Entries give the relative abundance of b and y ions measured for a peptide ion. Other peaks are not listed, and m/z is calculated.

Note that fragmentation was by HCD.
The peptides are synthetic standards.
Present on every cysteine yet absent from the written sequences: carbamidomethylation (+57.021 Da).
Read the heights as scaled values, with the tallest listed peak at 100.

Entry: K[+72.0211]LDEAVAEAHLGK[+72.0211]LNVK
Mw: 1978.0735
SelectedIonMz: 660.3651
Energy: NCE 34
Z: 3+
m_z: [147.113, 246.181, 314.207, 360.224, 429.234, 473.308, 490.798, 526.317, 558.277, 590.838, 626.356, 629.314, 673.424, 675.891, 711.409, 728.383, 730.446, 775.930, 833.444, 843.530, 889.986, 980.589, 1051.626, 1180.668, 1251.706, 1306.664, 1350.774]
ab: [46, 26, 51, 33, 47, 25, 23, 17, 7, 15, 32, 12, 13, 29, 36, 6, 100, 15, 78, 73, 21, 62, 43, 37, 74, 16, 14]
assignment: ["y1", "y2", "b2", "y3", "b3", "y4", "y8(2+)", "y9(2+)", "b4", "y10(2+)", "y11(2+)", "b5", "y5", "y12(2+)", "y13(2+)", "b6", "y6", "y14(2+)", "y15(2+)", "y7", "y16(2+)", "y8", "y9", "y10", "y11", "b12", "y12"]

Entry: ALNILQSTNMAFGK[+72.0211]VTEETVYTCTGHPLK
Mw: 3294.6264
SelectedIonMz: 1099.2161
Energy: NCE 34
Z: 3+
m_z: [147.113, 185.128, 299.171, 357.250, 412.255, 494.309, 525.340, 551.330, 652.378]
ab: [14, 21, 100, 17, 31, 5, 8, 4, 7]
assignment: ["y1", "b2", "b3", "y3", "b4", "y4", "b5", "y5", "y6"]

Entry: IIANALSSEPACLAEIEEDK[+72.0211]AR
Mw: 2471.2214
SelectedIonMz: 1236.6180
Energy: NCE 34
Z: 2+
m_z: [175.119, 227.175, 298.213, 412.255, 446.272, 483.293, 561.299, 690.342, 819.384, 932.468, 1061.511, 1132.548, 1245.632, 1476.700]
ab: [43, 17, 12, 12, 100, 48, 27, 19, 26, 22, 17, 29, 13, 16]
assignment: ["y1", "b2", "b3", "b4", "y3", "b5", "y4", "y5", "y6", "y7", "y8", "y9", "y10", "y12"]

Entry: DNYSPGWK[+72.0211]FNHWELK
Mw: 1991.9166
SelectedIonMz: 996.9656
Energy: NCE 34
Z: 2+
m_z: [147.113, 230.077, 260.197, 389.239, 393.140, 480.173, 575.319, 587.306, 708.857, 712.378, 757.383, 800.899, 826.421, 939.452, 973.489, 1020.442, 1173.605, 1359.684, 1416.706, 1513.759, 1600.791]
ab: [16, 100, 23, 6, 20, 5, 13, 2, 4, 17, 26, 3, 12, 20, 19, 1, 16, 5, 10, 28, 5]
assignment: ["y1", "b2", "y2", "y3", "b3", "b4", "y4", "y8(2+)", "y10(2+)", "y5", "y11(2+)", "y12(2+)", "y6", "y14(2+)", "y7", "b8", "y8", "y9", "y10", "y11", "y12"]

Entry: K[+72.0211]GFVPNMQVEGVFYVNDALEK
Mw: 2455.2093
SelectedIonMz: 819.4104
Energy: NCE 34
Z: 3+
m_z: [147.113, 258.145, 276.155, 389.239, 405.213, 460.277, 504.282, 575.304, 689.346, 715.377, 788.415, 846.418, 951.478, 974.476, 1073.545, 1098.547, 1197.615, 1254.636, 1259.609, 1383.679, 1482.747]
ab: [26, 41, 14, 17, 100, 26, 84, 18, 58, 60, 70, 24, 57, 30, 8, 77, 9, 30, 22, 26, 9]
assignment: ["y1", "b2", "y2", "y3", "b3", "y4", "b4", "y5", "y6", "b6", "y7", "b7", "y8", "b8", "b9", "y9", "y10", "y11", "b11", "y12", "y13"]

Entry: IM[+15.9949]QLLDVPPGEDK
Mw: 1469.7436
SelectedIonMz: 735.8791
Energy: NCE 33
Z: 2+
m_z: [147.113, 261.127, 389.185, 545.257, 642.309, 741.378, 829.449, 856.405, 1210.631]
ab: [25, 17, 18, 10, 100, 18, 9, 10, 8]
assignment: ["y1", "b2", "b3", "y5", "y6", "y7", "b7", "y8", "y11"]

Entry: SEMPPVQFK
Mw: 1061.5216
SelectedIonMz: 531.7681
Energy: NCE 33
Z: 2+
m_z: [147.113, 217.082, 294.181, 309.684, 348.122, 358.211, 422.240, 423.731, 488.252, 521.308, 618.361, 715.414, 846.454]
ab: [8, 69, 6, 4, 2, 29, 17, 1, 3, 2, 35, 100, 14]
assignment: ["y1", "b2", "y2", "y5(2+)", "b3", "y6(2+)", "y3", "y7(2+)", "y8(2+)", "y4", "y5", "y6", "y7"]